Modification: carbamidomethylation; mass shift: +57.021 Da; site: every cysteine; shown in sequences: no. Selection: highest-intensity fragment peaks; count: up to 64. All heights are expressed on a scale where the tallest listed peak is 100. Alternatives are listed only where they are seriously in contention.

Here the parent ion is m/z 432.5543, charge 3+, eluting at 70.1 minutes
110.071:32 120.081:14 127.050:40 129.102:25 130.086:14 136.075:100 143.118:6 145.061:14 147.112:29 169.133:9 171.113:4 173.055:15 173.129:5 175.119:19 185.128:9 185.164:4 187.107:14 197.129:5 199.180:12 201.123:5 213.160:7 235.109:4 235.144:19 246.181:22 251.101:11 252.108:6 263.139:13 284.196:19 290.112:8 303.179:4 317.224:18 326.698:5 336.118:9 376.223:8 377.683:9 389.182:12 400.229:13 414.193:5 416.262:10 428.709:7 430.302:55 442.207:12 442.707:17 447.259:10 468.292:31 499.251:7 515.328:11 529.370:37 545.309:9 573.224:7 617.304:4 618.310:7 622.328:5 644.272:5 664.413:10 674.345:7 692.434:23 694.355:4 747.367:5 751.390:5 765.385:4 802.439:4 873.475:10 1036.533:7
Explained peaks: 175.119 is y(1) | 515.328 is y(4) | 326.698 is y(5) 2+ | 573.224 is b(5) | 644.272 is b(6) | 110.071 is imm H | 120.081 is imm F
Suggested sequence: QAD[Dehydrated]FEAHNILR
Confidence in the match: 0.15
Lower-ranked matches: QADFE[Dehydrated]AHNILR (0.10); another sequence or form (0.75)
The doubt is over which residue is modified.
Precursor neutral mass: 1294.641 Da

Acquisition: Sample source (organism): Mus musculus. For digestion, trypsin was used. Run on Orbitrap Exploris 480, fragmented with HCD.